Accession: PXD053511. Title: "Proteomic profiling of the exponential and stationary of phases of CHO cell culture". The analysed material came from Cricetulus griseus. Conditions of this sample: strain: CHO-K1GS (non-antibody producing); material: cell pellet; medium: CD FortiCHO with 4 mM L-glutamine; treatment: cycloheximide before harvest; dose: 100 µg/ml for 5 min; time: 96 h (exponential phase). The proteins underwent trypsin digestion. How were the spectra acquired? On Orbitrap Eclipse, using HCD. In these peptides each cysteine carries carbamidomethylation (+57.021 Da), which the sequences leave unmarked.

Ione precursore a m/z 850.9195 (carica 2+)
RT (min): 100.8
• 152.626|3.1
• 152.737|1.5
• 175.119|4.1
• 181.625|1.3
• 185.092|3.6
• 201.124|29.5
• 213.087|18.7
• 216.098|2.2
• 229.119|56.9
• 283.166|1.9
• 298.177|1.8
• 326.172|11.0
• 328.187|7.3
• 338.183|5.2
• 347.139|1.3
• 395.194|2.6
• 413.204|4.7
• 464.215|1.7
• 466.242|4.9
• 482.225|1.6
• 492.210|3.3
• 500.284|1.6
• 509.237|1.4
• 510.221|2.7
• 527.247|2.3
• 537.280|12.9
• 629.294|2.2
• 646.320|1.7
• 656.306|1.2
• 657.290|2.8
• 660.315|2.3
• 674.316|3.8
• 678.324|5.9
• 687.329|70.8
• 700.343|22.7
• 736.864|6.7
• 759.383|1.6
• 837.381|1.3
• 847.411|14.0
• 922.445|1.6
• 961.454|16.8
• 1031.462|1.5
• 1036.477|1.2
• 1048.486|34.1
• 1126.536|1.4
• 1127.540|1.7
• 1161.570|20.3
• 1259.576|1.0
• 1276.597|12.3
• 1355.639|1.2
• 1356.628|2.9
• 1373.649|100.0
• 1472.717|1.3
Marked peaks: y1+ (175.119), y2+ (338.183), y3+ (466.242), y4+ (537.280), y5+ (700.343), y6+ (847.411), y7+ (961.454), y8+ (1048.486), y9+ (1161.570), y10+ (1276.597), y11+ (1373.649), y11++ (687.329), y12+ (1472.717), y12++ (736.864), b2+ (229.119), b3+ (328.187), y8-NH3+ (1031.462), y10-NH3+ (1259.576), y11-H2O+ (1355.639), y11-NH3+ (1356.628), y11-H2O++ (678.324), a2+ (201.124), internal PD-CO (185.092), internal PD (213.087), internal PDL (326.172), internal PDLS (413.204), internal PDLSN (527.247), internal PDLSNF (674.316)
Candidate: DLVPDLSNFYAQYR
Conf.: near certain
Close rivals: n/a
Mass error: +2.3 ppm; Backbone bonds with an ion: 12 of 13
Another precursor seems to contribute: SQMIYEIIDNSQGFYVCPVER (3+, m/z 850.07): b2+ (216.098), b3+ (347.139), y4+ (500.284), y5+ (660.315), y6+ (759.383), y7+ (922.445), y9+ (1126.536)